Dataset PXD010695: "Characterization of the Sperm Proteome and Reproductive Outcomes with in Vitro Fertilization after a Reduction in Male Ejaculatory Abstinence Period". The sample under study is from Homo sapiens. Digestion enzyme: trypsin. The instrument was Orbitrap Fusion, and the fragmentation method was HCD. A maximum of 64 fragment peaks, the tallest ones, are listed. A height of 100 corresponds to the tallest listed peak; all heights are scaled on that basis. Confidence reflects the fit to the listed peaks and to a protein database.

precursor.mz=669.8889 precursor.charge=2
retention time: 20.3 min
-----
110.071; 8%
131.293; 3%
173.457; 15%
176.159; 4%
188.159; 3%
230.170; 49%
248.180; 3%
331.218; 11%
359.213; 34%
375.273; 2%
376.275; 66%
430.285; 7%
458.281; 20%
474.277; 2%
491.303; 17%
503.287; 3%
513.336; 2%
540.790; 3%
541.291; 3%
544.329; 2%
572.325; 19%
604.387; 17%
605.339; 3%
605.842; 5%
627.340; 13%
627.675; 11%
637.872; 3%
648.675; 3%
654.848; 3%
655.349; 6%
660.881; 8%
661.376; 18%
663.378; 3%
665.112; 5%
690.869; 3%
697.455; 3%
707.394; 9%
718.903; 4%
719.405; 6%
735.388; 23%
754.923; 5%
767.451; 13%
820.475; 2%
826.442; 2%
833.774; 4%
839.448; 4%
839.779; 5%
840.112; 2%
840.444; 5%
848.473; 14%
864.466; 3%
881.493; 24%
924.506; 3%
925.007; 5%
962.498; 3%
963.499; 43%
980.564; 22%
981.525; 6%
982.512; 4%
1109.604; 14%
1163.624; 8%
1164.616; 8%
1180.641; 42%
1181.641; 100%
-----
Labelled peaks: 376.275 [y1 +K[TMT6plex]] | 491.303 [y2 +D] | 604.387 [y3 +I] | 767.451 [y4 +Y] | 881.493 [y5 +N] | 980.564 [y6 +V] | 359.213 [b1 +[TMT6plex]-E] | 458.281 [b2 +V] | 572.325 [b3 +N] | 735.388 [b4 +Y] | 848.473 [b5 +I] | 963.499 [b6 +D] | 474.277 [y2-17] | 864.466 [y5-17] | 331.218 [a1] | 430.285 [a2] | 544.329 [a3] | 707.394 [a4] | 820.475 [a5] | 660.881 [precursor-18^2] | 661.376 [precursor-17^2] | 230.170 [whole tag]
First choice: [TMT6plex]-EVNYIDK[TMT6plex] - 99%
Share of listed intensity explained: 56% | Backbone bonds with an ion: 6 of 6 | Measured neutral mass: 1337.763 Da